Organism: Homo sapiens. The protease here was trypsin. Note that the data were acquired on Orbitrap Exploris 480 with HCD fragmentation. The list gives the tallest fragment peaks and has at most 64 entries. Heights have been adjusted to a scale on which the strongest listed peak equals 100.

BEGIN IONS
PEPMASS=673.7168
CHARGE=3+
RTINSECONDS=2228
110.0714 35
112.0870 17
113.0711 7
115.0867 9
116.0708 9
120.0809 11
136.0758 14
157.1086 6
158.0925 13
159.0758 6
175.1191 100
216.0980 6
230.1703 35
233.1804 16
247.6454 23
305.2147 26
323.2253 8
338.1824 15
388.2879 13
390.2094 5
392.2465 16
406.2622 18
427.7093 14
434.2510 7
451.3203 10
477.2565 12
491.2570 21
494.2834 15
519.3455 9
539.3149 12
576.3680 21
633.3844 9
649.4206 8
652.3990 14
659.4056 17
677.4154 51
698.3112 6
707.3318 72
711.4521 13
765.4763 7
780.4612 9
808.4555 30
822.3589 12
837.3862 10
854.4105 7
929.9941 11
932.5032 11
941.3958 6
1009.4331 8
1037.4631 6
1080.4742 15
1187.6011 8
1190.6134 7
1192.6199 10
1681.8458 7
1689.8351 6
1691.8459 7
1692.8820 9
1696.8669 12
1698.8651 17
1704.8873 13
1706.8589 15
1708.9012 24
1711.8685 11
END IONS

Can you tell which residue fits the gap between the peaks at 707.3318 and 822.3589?
The gap amounts to 115.0271; the matching residue is aspartate (D) at residue mass 115.0269.

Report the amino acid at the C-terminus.
Arginine, written R.

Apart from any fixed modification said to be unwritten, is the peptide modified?
Yes, namely a TMTpro tag on the N-terminus and a TMTpro tag on K5.

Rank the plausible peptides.
(tmtpro)-SFLLK(tmtpro)DSETSQR
How sure: 99%
Not ruled out: n/a

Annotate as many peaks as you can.
175.1191 y1, 707.3318 y6, 305.2147 whole tag, 491.2570 y4, 112.0870 immonium R-NH3, 392.2465 b1, 494.2834 y10³⁺, 652.3990 b3, 158.0925 y1-NH3, 822.3589 y7, 539.3149 b2, 120.0809 immonium F, 765.4763 b4, 157.1086 y1-H2O, 390.2094 y3